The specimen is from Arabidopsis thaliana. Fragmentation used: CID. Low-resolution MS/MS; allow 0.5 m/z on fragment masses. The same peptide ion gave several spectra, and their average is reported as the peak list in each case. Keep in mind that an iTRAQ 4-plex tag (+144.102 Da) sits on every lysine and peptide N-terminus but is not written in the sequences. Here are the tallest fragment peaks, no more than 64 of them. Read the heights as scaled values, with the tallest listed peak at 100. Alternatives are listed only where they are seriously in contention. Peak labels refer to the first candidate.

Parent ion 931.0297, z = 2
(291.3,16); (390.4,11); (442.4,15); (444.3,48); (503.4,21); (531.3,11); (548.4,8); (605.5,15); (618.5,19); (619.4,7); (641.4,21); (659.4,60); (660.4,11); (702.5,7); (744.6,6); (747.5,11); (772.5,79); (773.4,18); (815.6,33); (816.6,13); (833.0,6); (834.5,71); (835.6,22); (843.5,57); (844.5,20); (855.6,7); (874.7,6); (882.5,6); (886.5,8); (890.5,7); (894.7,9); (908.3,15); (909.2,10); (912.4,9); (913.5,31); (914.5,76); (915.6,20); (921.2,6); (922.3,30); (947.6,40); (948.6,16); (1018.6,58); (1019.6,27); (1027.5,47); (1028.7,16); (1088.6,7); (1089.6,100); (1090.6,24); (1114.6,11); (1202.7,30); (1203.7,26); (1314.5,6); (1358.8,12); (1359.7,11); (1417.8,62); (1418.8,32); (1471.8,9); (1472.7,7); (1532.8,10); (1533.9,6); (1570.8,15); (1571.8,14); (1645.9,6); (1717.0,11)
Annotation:
291.3: y1
390.4: y2
503.4: y3
618.5: y4
747.5: y5
834.5: y6
947.6: y7
1018.6: y8
1089.6: y9
1202.7: y10
1417.8: y12
1532.8: y13
1645.9: y14
444.3: b3
531.3: b4
659.4: b5
772.5: b6
843.5: b7
914.5: b8
1027.5: b9
1114.6: b10
1358.8: b12
1471.8: b13
1570.8: b14
641.4: b5-H2O
744.6: a6
886.5: a8
922.3: precursor-H2O^2
619.4: y4 isotope
660.4: b5 isotope
773.4: b6 isotope
835.6: y6 isotope
844.5: b7 isotope
915.6: b8 isotope
948.6: y7 isotope
1019.6: y8 isotope
1028.7: b9 isotope
1090.6: y9 isotope
1203.7: y10 isotope
1359.7: b12 isotope
1418.8: y12 isotope
1472.7: b13 isotope
1533.9: y13 isotope
1571.8: b14 isotope
Proposed sequence: ALDSQIAALSEDIVK
Conf.: almost certain, 99%
Mods: only the fixed ones
Elemental formula: C76[13C]6H141N19[15N]2O27
Calculated mass: 1860.0448 Da
Share of listed intensity explained: 84%
Bonds covered: 14 of 14
Order taken from the database: none